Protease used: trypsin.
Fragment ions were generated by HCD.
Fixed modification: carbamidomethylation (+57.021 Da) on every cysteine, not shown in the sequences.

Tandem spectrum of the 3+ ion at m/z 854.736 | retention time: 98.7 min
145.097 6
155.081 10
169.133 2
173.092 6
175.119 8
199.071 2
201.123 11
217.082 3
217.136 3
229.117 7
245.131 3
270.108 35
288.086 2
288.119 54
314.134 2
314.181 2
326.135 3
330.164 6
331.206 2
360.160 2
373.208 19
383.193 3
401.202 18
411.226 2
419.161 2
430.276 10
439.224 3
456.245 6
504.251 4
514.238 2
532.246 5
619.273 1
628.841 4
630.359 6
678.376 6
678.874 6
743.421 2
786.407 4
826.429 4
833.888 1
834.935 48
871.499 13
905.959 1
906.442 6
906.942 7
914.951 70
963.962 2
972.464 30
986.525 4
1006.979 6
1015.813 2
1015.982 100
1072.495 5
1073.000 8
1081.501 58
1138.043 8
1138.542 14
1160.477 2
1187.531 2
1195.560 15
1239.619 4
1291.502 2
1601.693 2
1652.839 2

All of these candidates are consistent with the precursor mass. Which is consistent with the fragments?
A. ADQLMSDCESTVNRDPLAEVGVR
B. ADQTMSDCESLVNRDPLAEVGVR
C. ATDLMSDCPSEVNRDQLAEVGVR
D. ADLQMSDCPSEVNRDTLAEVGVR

C
Matches among the b and y ions: 4 for A, 4 for B, 21 for C and 4 for D.

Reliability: 99%
Identified fragments: 145.10 is a2, 155.08 is b2-H2O, 173.09 is b2, 175.12 is y1, 199.07 is internal TD-H2O, 201.12 is internal DL-CO, 217.08 is internal TD, 217.14 is internal LM-CO, 229.12 is internal DL, 245.13 is internal LM, 270.11 is b3-H2O, 288.12 is b3, 314.13 is internal PSE, 314.18 is y3-NH3, 330.16 is internal TDL, 331.21 is y3, 360.16 is internal DLM, 373.21 is a4, 383.19 is b4-H2O, 401.20 is b4, 430.28 is y4, 504.25 is a5, 514.24 is b5-H2O, 532.25 is b5, 619.27 is b6, 628.84 is y11^2+, 630.36 is y6, 678.38 is y12^2+, 678.87 is y12^2+ 13C, 786.41 is y14^2+, 826.43 is y15-NH3^2+, 834.94 is y15^2+, 871.50 is y8, 906.44 is y16-NH3^2+, 906.94 is y16-NH3^2+ 13C, 914.95 is y16^2+, 972.46 is y17^2+, 986.53 is y9, 1006.98 is y18-H2O^2+, 1015.98 is y18^2+, 1072.50 is y19-H2O^2+, 1073.00 is y19-H2O^2+ 13C, 1081.50 is y19^2+, 1138.04 is y20^2+, 1138.54 is y20^2+ 13C, 1195.56 is y21^2+